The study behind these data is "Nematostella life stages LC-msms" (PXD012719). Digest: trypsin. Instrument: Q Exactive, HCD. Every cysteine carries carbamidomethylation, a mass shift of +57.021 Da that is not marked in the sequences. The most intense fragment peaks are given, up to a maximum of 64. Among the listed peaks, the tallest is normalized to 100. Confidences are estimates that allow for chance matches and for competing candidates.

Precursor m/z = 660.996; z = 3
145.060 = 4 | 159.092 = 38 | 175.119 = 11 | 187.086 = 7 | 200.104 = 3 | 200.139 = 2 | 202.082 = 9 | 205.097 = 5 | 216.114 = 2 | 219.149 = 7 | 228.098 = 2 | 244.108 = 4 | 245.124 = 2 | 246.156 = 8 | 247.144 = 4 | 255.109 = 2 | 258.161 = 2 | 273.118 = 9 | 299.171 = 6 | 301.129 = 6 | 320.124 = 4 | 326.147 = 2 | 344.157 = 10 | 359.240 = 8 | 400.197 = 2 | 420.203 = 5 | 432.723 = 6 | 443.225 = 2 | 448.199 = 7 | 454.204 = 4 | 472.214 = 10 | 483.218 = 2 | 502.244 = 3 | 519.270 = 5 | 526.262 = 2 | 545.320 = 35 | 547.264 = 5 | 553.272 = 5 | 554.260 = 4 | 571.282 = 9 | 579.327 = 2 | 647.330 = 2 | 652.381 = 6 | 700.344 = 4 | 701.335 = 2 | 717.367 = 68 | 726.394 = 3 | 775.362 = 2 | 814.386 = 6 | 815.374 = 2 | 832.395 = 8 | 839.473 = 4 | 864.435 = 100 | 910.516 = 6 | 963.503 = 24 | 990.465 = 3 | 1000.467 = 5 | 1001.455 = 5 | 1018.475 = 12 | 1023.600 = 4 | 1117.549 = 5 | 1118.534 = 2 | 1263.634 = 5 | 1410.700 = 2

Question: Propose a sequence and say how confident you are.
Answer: SGGAAQVFGGWVFGDWLAR
Match probability: 0.99

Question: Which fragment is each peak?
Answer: 175.12 is y1, 246.16 is y2, 359.24 is y3, 545.32 is y4, 717.37 is y6, 864.44 is y7, 432.72 is y7^2, 963.50 is y8, 1263.63 is y11, 1410.70 is y12, 145.06 is b2, 202.08 is b3, 273.12 is b4, 344.16 is b5, 472.21 is b6, 571.28 is b7, 832.40 is b10, 1018.48 is b11, 1117.55 is b12, 255.11 is b4-H2O, 326.15 is b5-H2O, 454.20 is b6-H2O, 553.27 is b7-H2O, 554.26 is b7-NH3, 700.34 is b8-H2O, 814.39 is b10-H2O, 815.37 is b10-NH3, 1000.47 is b11-H2O, 1001.46 is b11-NH3, 245.12 is a4, 200.10 is internal-AQ, 205.10 is internal-FG, 216.11 is internal-GW-CO, 219.15 is internal-VF-CO, 244.11 is internal-GW, 247.14 is internal-VF, 299.17 is internal-AQV, 301.13 is internal-GGW, 320.12 is internal-FGD, 400.20 is internal-GGWV, 448.20 is internal-FGGW, 159.09 is Imm-W

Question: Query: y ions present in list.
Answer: y1, y2, y3, y4, y6, y7, y8, y11 and y12.

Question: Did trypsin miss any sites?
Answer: No, none.

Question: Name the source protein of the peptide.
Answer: Ferroptosis suppressor protein 1 (NEMVEDRAFT_v1g164994, A7S0N6), residues 286 to 304.